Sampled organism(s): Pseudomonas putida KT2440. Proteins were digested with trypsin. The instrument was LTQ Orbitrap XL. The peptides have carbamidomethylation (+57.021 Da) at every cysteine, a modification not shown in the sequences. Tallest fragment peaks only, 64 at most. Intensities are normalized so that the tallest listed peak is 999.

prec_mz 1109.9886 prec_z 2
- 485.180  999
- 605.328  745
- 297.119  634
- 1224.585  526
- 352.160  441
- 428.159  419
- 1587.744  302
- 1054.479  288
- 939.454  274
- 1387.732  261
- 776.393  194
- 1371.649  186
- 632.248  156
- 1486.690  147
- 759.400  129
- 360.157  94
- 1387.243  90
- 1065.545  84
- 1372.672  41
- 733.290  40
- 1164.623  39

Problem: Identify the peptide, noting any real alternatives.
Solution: [Gln->pyro-Glu]-QANMGFTDFGLDYGNPDFVK
Chance of being right: 99%

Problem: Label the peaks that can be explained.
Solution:
- 297.119: b3+
- 360.157: int PDF
- 428.159: b4+
- 485.180: b5+
- 605.328: y5+
- 632.248: b6+
- 733.290: b7+
- 776.393: y7+
- 939.454: y8+
- 1054.479: y9+
- 1224.585: y11+
- 1371.649: y12+
- 1486.690: y13+

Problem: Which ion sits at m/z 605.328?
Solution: The ion y5+ gives the peak at m/z 605.328; it corresponds to the last 5 residues (PDFVK), charge 1+.

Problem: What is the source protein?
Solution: Acetolactate synthase (PP_1157, Q877U6), residues 470 to 489.